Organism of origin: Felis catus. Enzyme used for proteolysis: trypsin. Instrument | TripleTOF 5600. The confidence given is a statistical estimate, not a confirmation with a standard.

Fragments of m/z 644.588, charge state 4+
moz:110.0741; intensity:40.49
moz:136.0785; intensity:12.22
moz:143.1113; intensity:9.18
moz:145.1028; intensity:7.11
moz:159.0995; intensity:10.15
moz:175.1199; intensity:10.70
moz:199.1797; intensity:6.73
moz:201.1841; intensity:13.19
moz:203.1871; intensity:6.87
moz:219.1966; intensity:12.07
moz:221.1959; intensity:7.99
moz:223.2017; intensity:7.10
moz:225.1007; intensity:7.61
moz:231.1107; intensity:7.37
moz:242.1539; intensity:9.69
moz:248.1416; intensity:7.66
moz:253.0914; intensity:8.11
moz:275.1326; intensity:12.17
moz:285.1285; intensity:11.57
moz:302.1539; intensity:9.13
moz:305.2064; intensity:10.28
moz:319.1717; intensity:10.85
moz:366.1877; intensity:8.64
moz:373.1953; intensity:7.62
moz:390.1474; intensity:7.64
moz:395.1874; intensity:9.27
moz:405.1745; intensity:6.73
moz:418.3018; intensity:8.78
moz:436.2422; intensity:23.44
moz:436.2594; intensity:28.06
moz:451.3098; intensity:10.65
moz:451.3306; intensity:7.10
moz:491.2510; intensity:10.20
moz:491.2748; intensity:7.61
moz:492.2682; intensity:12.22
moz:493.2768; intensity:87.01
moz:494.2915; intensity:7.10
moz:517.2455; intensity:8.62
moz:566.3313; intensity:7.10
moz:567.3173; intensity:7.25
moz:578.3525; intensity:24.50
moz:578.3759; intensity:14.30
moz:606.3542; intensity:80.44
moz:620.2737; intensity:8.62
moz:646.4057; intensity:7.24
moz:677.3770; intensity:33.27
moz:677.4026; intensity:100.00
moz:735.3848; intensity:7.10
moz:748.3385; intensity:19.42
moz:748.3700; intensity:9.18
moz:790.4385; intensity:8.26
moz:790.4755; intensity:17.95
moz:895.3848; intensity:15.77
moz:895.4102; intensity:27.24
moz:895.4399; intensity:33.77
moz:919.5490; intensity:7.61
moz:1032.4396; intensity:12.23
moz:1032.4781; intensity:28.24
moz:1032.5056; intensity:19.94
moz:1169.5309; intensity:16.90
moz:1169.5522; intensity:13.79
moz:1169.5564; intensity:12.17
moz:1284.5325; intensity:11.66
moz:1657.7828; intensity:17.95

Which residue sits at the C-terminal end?
Arginine [R].

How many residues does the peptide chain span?
Its length is 20 residues.

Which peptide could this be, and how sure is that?
1. (itraq8)-MGLALQFLLDHHFQETAGSR, very strong, 99%

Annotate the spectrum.
110.07,imm H
175.12,y1
319.17,y3
436.26,b1
491.25,y5
493.28,b2
578.35,a3
606.35,b3
677.40,b4
748.37,y7
790.48,b5
895.44,y8
1032.48,y9
1169.55,y10
1657.78,y14

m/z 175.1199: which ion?
m/z 175.1199 represents y1, namely the last residue (R), charge 1+.

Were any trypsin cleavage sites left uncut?
There are none.

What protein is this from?
Collagen alpha-4(VI) chain-like (COL6A3, A0ABI7ZRI3), residues 111 to 130.

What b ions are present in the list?
b1, b2, b3, b4 and b5.